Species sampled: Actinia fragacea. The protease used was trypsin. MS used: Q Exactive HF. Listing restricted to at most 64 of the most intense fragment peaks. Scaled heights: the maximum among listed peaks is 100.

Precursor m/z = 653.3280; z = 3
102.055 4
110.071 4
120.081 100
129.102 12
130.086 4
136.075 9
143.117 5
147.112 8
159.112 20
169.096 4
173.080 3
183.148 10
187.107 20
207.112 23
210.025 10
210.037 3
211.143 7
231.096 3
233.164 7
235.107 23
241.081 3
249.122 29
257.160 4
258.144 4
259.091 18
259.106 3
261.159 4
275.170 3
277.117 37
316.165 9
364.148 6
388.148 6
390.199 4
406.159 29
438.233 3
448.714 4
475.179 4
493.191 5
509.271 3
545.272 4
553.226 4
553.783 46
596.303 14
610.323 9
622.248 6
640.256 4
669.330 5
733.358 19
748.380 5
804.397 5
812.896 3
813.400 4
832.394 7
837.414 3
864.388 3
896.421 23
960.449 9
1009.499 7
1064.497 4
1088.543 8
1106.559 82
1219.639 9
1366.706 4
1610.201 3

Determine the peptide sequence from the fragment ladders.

The precursor ion (m/z 653.3280, charge 3+) has a neutral mass of 1956.962 Da.

y ions, from the C-terminus, starting at water plus a proton (19.018):
y1 147.112: +128.094 = K
y2 275.170: +128.058 = Q
y3 438.233: +163.063 = Y
y4 509.271: +71.038 = A
y5 596.303: +87.032 = S
y6 733.358: +137.055 = H
y7 896.421: +163.063 = Y
y8 1009.499: +113.078 = L/I
y9 1106.559: +97.060 = P
y10 1219.639: +113.080 = L/I
y11 1366.706: +147.067 = F
Delta mass, final y ion to intact peptide (MH+): 591.26 = a gap, not read here

So far the sequence reads [591.26]FLPLYHSAYQK, with masses in place of the unread parts. Read L as L or I.

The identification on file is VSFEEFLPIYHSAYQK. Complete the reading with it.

Gap 591.26 -> VSFEE (591.254)
The whole peptide comes to 1956.962 Da, against 1956.962 measured.

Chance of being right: 99%
Ion assignments: 102.06 is imm(E) | 110.07 is imm(H) | 120.08 is imm(F) | 129.10 is y1-H2O | 130.09 is y1-NH3 | 136.08 is imm(Y) | 147.11 is y1 | 159.11 is a2 | 169.10 is b2-H2O | 183.15 is internal-LP-CO | 187.11 is b2 | 207.11 is internal-SF-CO | 211.14 is internal-LP | 231.10 is internal-EE-CO | 233.16 is internal-FL-CO | 235.11 is internal-SF | 241.08 is internal-EE-H2O | 249.12 is internal-FE-CO | 257.16 is y2-H2O | 258.14 is y2-NH3 | 259.09 is internal-EE | 259.11 is internal-FE-H2O | 261.16 is internal-FL | 275.17 is y2 | 277.12 is internal-FE | 316.17 is b3-H2O | 364.15 is internal-SFE | 388.15 is internal-FEE-H2O | 390.20 is internal-EFL | 406.16 is internal-FEE | 438.23 is y3 | 448.71 is y7++ | 493.19 is internal-SFEE | 509.27 is y4 | 545.27 is y9-NH3++ | 553.23 is internal-FEEF | 553.78 is y9++ | 596.30 is y5 | 610.32 is y10++ | 669.33 is internal-PIYHSA | 733.36 is y6 | 748.38 is y12++ | 812.90 is y13++ | 813.40 is y13++ iso1 | 896.42 is y7 | 1009.50 is y8 | 1088.54 is y9-H2O | 1106.56 is y9 | 1219.64 is y10 | 1366.71 is y11